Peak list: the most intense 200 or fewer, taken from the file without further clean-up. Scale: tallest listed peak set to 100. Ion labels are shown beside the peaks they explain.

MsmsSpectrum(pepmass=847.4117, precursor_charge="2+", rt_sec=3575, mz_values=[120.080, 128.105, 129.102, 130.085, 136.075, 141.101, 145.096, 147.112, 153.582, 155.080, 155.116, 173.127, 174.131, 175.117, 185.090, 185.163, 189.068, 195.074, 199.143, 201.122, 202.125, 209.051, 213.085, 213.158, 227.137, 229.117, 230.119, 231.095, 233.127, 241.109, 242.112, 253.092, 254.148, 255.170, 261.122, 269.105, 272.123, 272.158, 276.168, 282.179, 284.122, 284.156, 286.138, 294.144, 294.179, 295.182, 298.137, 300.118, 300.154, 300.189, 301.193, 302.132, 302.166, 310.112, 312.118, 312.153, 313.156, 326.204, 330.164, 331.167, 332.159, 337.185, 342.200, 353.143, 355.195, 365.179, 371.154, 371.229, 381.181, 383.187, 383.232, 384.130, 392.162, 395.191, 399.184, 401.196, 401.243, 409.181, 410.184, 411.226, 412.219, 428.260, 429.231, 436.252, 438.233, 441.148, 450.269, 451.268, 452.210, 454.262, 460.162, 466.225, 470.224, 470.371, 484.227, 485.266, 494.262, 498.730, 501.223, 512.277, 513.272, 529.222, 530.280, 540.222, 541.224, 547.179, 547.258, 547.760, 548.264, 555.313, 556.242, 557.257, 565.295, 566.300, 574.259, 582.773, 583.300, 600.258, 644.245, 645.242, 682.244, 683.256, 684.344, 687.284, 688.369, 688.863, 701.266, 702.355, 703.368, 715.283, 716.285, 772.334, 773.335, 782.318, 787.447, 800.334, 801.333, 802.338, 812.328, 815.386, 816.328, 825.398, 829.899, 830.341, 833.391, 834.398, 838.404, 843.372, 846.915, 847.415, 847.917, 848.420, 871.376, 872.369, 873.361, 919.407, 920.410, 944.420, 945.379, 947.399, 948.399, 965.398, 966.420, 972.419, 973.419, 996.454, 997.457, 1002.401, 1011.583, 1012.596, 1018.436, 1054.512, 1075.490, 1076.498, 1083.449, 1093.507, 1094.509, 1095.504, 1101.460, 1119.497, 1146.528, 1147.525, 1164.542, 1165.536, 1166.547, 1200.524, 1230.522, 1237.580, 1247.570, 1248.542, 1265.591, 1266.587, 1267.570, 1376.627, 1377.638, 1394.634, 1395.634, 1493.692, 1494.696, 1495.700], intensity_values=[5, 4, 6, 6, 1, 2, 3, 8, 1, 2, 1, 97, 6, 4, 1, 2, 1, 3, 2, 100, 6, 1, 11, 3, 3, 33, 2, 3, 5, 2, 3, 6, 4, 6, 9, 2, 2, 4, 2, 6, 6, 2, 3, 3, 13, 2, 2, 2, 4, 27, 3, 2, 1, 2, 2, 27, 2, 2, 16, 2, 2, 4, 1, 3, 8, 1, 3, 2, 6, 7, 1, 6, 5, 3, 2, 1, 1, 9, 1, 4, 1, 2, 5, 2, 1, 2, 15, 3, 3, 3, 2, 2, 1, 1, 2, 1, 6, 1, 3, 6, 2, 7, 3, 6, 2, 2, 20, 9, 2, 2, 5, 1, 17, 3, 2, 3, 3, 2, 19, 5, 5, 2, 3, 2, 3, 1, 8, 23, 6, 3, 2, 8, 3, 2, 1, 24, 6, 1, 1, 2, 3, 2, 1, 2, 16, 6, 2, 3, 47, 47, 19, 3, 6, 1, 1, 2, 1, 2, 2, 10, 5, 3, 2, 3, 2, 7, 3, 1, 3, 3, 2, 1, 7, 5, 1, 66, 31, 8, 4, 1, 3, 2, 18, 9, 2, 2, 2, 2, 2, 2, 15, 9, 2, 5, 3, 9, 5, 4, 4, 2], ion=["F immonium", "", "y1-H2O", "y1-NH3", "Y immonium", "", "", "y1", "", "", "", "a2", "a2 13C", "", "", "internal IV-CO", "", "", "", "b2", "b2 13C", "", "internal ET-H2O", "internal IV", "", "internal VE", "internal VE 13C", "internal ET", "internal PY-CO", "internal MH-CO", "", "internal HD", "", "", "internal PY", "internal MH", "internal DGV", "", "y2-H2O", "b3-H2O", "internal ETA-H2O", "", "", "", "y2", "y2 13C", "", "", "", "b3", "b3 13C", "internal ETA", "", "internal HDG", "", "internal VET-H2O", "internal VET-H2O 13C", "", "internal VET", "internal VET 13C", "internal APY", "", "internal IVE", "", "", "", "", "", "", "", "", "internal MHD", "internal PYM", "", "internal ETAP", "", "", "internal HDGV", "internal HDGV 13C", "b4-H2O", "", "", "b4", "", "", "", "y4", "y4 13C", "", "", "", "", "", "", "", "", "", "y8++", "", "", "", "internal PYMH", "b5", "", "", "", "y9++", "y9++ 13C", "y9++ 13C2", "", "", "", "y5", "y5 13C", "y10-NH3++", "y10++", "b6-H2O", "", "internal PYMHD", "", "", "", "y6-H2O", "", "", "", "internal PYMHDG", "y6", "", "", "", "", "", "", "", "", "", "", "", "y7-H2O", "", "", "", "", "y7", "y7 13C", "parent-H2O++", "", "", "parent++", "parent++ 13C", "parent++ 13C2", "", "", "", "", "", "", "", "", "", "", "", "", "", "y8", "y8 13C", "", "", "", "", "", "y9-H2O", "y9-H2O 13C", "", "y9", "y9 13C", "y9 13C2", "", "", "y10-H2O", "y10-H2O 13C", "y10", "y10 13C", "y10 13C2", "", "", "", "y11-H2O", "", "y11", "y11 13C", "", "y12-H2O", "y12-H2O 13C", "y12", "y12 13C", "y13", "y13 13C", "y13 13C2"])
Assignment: SIVETAPYMHDGVFK [0.99]
PTMs: none | Molecular formula: C77H116N18O23S | Calculated monoisotopic mass: 1692.8181 Da | Precursor mass error: -5.5 ppm | Intensity explained: 71% | Cleavages seen: 12 of 14

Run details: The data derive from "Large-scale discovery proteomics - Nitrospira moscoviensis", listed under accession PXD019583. This one is from Nitrospira moscoviensis. Sample conditions: run type: fraction series; strain: M-1; genome: NZ_CP011801.1; material: cells; medium: NOB mineral salts medium with nitrite; setting: membrane bioreactor, steady state; extract: soluble protein fraction, high pH reversed-phase fractionated; fraction: high pH fraction 4. Proteolysis: trypsin. Instrument = Q Exactive.